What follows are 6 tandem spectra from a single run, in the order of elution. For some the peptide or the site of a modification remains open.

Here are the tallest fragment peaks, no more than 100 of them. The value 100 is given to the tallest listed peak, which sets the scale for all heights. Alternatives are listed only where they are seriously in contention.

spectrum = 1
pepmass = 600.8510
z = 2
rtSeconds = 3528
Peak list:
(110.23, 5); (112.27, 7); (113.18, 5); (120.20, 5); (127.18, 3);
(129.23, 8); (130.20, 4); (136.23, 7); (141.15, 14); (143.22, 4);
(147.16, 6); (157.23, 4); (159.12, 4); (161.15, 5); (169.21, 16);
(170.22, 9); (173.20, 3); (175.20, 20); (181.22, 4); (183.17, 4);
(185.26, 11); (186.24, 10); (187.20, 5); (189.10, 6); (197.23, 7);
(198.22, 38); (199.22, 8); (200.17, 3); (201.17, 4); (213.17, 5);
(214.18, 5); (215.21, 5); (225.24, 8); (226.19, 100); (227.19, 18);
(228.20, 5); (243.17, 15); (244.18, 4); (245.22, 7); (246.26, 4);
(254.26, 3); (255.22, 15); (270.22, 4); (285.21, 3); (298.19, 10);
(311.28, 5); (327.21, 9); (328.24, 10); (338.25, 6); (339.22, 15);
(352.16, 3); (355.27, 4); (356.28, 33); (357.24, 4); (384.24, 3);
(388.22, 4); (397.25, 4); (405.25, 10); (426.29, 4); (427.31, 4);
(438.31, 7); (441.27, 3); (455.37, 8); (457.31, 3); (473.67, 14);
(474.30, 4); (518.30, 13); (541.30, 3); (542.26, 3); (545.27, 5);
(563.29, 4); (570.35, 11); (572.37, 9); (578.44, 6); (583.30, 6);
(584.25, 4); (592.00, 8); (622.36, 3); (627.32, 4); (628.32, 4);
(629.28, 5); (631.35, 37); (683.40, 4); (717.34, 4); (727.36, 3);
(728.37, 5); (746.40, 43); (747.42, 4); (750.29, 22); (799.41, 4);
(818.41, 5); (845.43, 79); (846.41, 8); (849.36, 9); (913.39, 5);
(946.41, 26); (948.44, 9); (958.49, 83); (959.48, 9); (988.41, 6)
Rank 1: GK[+57.0215]IVDLLTER (fair)
Peak assignments:
175.20 y1
215.21 a2
225.24 b2-H2O
226.19 b2-NH3
243.17 b2
328.24 a3
338.25 b3-H2O
339.22 b3-NH3
356.28 b3
357.24 b3 iso1
388.22 y3-NH3
405.25 y3
427.31 a4
438.31 b4-NH3
455.37 b4
518.30 y4
570.35 b5
572.37 y9²⁺
631.35 y5
683.40 b6
728.37 y6-H2O
746.40 y6
747.42 y6 iso1
845.43 y7
846.41 y7 iso1
958.49 y8
959.48 y8 iso1

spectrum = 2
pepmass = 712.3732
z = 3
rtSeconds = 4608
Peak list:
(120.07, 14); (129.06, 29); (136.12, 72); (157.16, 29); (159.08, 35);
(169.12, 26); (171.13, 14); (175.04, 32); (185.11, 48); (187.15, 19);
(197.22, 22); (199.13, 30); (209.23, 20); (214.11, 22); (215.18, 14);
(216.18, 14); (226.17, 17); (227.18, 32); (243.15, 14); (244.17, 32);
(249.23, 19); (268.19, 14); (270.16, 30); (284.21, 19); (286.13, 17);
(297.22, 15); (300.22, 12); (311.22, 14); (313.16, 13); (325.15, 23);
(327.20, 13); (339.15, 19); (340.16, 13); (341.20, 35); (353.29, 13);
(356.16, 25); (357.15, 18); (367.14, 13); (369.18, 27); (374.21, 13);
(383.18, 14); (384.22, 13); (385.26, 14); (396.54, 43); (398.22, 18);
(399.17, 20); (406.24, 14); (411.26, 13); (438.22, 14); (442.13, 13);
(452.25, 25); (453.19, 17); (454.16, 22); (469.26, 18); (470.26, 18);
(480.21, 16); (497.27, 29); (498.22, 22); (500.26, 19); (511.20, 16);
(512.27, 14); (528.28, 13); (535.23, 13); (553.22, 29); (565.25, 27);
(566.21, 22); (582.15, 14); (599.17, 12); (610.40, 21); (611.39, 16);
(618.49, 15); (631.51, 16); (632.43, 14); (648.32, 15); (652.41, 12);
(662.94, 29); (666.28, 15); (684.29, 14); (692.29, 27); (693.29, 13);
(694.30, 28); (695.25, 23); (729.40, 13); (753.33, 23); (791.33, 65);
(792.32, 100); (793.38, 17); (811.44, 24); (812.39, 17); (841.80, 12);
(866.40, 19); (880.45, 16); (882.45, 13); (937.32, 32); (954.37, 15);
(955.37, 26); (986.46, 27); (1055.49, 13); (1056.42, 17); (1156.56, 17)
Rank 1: LAVN[+0.9840]VIPGDVTTYPEYVQR (good)
Order taken from the database: L1-A2, V5-D9, Y16-Q18
Peak assignments:
136.12 Imm-Y
175.04 y1
185.11 b2
284.21 b3
286.13 y2-NH3
399.17 b4
470.26 a5
480.21 b5-H2O
565.25 y4
694.30 y5
791.33 y6
880.45 b9
954.37 y7
1055.49 y8
1156.56 y9

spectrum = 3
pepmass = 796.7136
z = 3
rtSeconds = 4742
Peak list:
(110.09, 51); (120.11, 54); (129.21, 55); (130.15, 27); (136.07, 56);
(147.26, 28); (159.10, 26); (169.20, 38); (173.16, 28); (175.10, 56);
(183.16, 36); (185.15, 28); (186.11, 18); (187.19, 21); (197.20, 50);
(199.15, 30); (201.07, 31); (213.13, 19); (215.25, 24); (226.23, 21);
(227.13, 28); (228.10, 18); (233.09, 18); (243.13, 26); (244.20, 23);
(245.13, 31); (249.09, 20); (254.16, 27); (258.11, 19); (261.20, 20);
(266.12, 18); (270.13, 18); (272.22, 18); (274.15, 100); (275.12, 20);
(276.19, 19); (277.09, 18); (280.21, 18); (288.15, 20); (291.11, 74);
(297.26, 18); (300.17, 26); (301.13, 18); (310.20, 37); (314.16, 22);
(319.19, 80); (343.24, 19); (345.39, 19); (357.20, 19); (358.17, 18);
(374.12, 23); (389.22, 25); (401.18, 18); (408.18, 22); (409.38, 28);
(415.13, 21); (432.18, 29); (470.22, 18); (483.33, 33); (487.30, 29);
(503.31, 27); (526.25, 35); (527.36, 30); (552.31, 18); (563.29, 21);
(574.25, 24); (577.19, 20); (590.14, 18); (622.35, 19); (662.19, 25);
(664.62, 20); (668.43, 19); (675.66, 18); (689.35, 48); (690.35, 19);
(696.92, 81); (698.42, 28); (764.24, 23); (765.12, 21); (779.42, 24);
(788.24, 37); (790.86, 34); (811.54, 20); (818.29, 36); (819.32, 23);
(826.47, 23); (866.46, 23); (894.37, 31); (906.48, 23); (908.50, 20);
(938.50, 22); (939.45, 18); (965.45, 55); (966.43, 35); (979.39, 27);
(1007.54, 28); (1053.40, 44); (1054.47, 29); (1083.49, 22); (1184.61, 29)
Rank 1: [+26.0157]-EYIAAHQVDPSSVFEYHDVR (good)
Order taken from the database: E1-Y2, H6-V8, P10-V13
Peak assignments:
110.09 Imm-H
120.11 Imm-F
136.07 Imm-Y
175.10 y1
274.15 y2
291.11 a2
319.19 b2
389.22 y3
432.18 b3
483.33 y7²⁺
503.31 b4
526.25 y4
574.25 b5
668.43 y11²⁺
689.35 y5
690.35 y5 iso1
790.86 prec-H2O³⁺
818.29 y6
819.32 y6 iso1
938.50 b8
965.45 y7
966.43 y7 iso1
1053.40 b9
1054.47 b9 iso1

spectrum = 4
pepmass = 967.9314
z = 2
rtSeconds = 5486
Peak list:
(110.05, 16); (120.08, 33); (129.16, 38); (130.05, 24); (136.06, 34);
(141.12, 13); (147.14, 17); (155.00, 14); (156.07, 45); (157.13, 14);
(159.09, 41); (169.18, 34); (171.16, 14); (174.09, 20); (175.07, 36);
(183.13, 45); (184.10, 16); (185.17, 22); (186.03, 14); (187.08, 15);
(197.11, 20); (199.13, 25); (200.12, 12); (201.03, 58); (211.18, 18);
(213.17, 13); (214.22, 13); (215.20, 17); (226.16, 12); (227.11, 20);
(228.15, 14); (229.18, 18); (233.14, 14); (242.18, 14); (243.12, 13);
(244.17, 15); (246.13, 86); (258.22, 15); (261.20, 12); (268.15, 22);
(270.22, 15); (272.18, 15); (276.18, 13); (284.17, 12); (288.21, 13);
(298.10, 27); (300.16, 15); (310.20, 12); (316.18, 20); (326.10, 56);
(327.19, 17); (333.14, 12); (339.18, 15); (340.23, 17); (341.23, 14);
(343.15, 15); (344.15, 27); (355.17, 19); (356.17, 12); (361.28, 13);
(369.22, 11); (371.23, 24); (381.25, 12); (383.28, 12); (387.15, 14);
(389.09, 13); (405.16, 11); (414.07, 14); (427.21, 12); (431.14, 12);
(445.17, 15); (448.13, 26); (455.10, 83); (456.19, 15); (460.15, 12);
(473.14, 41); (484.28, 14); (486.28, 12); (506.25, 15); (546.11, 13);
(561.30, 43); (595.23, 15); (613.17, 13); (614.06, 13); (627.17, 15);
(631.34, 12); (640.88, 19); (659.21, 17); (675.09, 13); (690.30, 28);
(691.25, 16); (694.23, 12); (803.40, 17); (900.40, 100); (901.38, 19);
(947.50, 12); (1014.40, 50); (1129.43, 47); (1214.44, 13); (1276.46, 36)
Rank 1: [+42.0106]-WDEWFDNPIELSDAR (fair)
Peak assignments:
120.08 Imm-F
159.09 Imm-W
175.07 y1
201.03 a1
229.18 b1 or y2-NH3
246.13 y2
316.18 a2
326.10 b2-H2O
343.15 y3-H2O
344.15 b2 or y3-NH3
361.28 y3
431.14 y4-NH3
445.17 a3
448.13 y4
455.10 b3-H2O
456.19 b3-H2O iso1
473.14 b3
561.30 y5
659.21 b4
690.30 y6
691.25 y6 iso1
803.40 y7
900.40 y8
901.38 y8 iso1
1014.40 y9
1129.43 y10
1276.46 y11

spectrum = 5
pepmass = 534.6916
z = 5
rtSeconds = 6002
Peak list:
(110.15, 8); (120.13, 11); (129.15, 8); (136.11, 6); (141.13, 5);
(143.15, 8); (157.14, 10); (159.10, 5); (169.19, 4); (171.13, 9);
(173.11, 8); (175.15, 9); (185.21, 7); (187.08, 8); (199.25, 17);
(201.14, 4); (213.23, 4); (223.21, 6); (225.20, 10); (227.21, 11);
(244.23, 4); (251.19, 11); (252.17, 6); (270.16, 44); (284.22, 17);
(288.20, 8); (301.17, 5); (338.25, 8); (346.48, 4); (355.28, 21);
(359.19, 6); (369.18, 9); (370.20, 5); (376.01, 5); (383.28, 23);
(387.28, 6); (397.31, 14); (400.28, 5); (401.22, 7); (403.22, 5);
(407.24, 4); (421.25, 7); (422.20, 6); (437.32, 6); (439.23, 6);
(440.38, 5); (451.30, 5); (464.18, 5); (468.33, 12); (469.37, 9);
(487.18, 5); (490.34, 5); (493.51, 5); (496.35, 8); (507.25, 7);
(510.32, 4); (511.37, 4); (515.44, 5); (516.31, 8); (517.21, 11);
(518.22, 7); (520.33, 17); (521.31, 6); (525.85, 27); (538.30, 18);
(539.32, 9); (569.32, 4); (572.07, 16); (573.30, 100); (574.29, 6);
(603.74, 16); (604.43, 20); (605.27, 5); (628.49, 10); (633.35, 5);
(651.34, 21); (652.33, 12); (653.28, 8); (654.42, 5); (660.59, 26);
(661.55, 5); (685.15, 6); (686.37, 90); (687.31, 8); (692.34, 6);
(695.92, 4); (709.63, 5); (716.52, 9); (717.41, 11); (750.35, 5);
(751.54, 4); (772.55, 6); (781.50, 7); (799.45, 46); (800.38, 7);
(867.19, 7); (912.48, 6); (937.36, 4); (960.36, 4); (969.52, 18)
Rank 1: HITSVLVADGDQLLGVLHM[+15.9949]HDLLR isolated at M+1 (firm)
Order taken from the database: H1-I2, T3-S4, A8-Q12, L14-V16, H18-H20
Peak assignments:
110.15 Imm-H
157.14 y1-H2O
175.15 y1
223.21 a2
251.19 b2
288.20 y2
383.28 y3-H2O
401.22 y3
421.25 b4-H2O
439.23 b4
516.31 y4
520.33 b5-H2O
521.31 b5-H2O iso1
525.85 y8²⁺
538.30 b5
651.34 b6
652.33 b6 iso1
660.59 y11²⁺
717.41 y12²⁺
750.35 b7
937.36 y7

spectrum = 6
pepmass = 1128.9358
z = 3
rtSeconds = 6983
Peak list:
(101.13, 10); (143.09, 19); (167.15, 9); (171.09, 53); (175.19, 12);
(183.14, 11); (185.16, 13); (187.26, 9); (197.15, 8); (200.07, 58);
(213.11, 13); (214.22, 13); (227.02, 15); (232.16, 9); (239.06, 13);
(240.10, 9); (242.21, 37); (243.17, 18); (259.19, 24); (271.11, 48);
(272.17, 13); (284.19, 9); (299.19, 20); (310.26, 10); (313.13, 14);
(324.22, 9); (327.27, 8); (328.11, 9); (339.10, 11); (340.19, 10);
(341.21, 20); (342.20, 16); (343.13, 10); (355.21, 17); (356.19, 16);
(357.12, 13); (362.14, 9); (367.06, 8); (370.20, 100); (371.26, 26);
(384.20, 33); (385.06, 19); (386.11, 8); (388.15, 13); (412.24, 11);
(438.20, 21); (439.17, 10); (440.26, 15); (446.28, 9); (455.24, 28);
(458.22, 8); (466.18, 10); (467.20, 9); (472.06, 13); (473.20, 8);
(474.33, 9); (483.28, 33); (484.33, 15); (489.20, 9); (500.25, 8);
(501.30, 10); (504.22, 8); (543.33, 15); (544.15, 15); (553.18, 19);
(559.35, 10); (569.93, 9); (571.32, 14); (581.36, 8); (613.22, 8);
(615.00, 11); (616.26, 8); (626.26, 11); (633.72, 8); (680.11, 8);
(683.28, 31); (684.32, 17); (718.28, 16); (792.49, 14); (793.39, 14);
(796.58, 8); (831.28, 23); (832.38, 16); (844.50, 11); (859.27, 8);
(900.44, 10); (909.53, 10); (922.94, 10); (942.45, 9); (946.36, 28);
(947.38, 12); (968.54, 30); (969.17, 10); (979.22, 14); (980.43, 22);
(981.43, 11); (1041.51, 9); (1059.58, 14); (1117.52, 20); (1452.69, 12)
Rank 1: VAAQIPN[+0.9840]GSTLFIDIGTTPEAVAHALLGHSNLR (tentative); alternatively VAAQ[+0.9840]IPNGSTLFIDIGTTPEAVAHALLGHSNLR (speculative)
Same sequence; the site is what is uncertain.
Peak assignments for the first candidate:
143.09 a2
171.09 b2
175.19 y1
242.21 b3
271.11 y2-NH3
370.20 b4
371.26 b4 iso1
384.20 y3-H2O
455.24 y8²⁺ or a5
483.28 b5
489.20 y4
626.26 y5
683.28 y6
684.32 y6 iso1
796.58 y7
909.53 y8
968.54 y28³⁺
979.22 y19²⁺
980.43 y9
981.43 y9 iso1
1117.52 y10

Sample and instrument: Source species: Salmonella phage SPN3US. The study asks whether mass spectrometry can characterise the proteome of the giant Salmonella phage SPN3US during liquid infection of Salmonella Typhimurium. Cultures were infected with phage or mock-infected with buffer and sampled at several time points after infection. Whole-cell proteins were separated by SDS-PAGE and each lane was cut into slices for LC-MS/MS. Sample conditions: material: cells; medium: M9CA medium with glucose. The sample was digested using trypsin. What were the spectra measured on? Orbitrap Fusion Lumos. Fragment masses are of low resolution, good to about 0.5 m/z.